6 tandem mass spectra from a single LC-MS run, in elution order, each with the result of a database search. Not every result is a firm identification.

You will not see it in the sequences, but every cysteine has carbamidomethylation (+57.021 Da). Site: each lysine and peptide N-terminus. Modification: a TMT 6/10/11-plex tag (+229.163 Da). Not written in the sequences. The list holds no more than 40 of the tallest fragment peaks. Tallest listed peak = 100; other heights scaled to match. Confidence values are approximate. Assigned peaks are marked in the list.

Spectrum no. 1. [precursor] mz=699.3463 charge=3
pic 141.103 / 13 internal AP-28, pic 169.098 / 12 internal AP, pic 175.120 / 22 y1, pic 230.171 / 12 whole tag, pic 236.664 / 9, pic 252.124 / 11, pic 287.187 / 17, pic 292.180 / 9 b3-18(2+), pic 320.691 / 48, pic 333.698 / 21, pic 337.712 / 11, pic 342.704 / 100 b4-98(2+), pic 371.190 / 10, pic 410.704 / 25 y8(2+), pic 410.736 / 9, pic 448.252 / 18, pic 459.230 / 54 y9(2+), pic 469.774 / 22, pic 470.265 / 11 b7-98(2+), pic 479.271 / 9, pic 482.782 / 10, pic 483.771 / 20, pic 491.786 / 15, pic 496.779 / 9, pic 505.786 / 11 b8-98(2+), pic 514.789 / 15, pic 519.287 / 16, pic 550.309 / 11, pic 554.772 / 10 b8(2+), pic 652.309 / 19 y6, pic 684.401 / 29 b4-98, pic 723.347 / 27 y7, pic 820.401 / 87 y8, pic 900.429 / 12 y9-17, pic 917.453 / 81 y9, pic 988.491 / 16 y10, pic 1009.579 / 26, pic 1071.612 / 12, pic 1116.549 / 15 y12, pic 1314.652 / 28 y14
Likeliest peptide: RNTT(+79.97)PTGAAPPAGMTSTR 0.50; or RNT(+79.97)TPTGAAPPAGMTSTR 0.50
Precursor neutral mass: 2095.017 Da

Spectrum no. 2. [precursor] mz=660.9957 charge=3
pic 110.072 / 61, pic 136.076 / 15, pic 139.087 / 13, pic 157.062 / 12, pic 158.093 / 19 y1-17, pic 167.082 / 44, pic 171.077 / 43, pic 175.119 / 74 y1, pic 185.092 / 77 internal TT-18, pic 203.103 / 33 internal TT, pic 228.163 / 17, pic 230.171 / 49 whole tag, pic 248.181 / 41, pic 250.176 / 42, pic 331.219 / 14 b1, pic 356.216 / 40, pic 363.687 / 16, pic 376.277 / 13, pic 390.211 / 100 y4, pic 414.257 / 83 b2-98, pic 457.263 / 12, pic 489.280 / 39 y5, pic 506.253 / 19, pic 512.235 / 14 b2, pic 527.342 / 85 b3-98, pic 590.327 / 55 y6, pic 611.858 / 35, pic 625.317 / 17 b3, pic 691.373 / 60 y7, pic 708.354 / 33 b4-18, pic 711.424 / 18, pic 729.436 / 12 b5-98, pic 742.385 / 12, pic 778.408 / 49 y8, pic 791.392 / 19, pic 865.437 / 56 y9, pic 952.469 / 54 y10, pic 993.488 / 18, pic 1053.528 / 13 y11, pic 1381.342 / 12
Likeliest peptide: TT(+79.97)ITTTTSSSTTVGSAR 0.95; or T(+79.97)TITTTTSSSTTVGSAR 0.05
Bonds covered: 12 of 16; Precursor neutral mass: 1979.965 Da

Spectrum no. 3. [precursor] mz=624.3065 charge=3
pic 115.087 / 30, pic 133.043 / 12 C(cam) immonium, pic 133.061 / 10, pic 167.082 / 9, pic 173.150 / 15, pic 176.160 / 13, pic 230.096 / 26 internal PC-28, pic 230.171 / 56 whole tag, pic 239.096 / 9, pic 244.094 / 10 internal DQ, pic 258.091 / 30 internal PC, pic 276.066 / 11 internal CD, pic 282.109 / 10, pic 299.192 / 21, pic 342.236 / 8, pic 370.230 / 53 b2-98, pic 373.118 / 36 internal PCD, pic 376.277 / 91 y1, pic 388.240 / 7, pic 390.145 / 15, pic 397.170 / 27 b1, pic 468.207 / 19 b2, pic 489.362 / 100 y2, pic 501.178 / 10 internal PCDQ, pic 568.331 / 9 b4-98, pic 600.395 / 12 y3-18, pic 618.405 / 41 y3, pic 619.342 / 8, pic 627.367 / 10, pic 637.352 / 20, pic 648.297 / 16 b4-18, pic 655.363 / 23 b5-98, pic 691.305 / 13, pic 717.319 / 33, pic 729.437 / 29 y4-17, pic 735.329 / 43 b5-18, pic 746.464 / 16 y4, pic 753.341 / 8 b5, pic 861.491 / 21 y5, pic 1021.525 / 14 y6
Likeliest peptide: S(+79.97)APTSPCDQELK 0.99
Bonds covered: 9 of 11; Precursor neutral mass: 1869.898 Da

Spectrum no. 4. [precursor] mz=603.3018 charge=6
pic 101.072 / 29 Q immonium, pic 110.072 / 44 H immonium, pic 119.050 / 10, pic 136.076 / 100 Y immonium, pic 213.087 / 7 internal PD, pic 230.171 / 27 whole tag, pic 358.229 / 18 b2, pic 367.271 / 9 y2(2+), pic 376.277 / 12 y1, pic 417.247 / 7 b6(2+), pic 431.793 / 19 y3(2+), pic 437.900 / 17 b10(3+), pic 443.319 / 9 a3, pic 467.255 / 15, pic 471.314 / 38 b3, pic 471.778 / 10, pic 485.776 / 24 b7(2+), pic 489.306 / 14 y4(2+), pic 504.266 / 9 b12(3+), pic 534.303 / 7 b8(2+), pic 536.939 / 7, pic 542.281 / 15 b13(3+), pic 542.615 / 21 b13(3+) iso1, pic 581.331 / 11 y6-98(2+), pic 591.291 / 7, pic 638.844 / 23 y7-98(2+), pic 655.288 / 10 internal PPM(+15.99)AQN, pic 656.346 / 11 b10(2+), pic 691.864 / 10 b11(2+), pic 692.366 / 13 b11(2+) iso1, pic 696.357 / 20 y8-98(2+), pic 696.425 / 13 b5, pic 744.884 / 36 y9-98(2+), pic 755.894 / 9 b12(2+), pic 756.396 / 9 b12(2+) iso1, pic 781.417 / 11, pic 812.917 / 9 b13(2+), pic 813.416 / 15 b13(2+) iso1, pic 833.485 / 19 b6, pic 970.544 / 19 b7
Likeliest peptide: AGIPQHHPPM(+15.99)AQNLQYPDDS(+79.97)DDEKK 0.99
Bonds covered: 14 of 24; Precursor neutral mass: 3613.767 Da

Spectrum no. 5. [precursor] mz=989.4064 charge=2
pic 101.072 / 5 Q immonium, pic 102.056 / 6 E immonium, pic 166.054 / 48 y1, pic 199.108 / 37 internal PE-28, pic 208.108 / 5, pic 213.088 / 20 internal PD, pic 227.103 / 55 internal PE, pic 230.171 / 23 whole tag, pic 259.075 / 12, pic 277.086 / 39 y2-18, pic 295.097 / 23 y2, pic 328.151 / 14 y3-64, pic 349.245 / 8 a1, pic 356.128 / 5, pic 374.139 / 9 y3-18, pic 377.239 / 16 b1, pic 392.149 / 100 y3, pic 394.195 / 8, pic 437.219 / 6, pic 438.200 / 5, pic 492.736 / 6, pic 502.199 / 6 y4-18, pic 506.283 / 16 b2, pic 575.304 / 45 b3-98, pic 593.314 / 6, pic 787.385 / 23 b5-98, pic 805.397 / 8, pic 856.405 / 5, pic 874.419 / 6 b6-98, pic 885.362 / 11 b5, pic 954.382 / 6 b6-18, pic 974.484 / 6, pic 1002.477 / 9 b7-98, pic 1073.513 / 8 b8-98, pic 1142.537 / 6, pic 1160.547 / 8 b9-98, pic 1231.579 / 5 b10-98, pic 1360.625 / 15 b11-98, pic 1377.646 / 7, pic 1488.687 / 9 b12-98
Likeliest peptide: FES(+79.97)PDSQASAEQPEM(+15.99) 0.98
Bonds covered: 6 of 14; Precursor neutral mass: 1976.798 Da

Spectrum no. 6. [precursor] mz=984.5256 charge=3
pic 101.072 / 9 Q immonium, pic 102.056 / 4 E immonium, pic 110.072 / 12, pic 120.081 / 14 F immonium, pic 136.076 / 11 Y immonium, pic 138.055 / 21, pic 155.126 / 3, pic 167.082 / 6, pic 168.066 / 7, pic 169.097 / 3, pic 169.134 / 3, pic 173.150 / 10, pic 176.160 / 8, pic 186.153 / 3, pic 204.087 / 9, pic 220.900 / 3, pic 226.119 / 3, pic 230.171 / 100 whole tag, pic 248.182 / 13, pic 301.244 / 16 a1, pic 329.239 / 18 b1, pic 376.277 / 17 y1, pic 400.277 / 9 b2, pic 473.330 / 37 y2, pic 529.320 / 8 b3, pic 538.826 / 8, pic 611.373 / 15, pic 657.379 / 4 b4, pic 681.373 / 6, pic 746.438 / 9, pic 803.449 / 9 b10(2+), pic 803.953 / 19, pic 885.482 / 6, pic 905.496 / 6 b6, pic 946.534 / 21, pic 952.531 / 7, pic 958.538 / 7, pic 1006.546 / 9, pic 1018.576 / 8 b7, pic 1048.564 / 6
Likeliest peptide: VAEQTFIKDDYLETLSS(+79.97)PK 0.75; or VAEQTFIKDDYLETLS(+79.97)SPK 0.10; or VAEQTFIKDDYLET(+79.97)LSSPK 0.10; or VAEQTFIKDDY(+79.97)LETLSSPK 0.05
Precursor neutral mass: 2950.555 Da

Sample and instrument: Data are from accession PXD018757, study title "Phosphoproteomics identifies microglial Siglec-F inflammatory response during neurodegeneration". organism=Mus musculus. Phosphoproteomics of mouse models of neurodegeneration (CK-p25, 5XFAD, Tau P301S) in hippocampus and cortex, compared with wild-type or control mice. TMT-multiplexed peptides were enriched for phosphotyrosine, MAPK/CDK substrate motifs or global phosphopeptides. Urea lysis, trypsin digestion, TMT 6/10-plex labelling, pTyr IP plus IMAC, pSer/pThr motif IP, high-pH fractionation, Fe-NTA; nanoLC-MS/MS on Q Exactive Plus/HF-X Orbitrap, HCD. Digested with trypsin. The peptide ions were fragmented by HCD.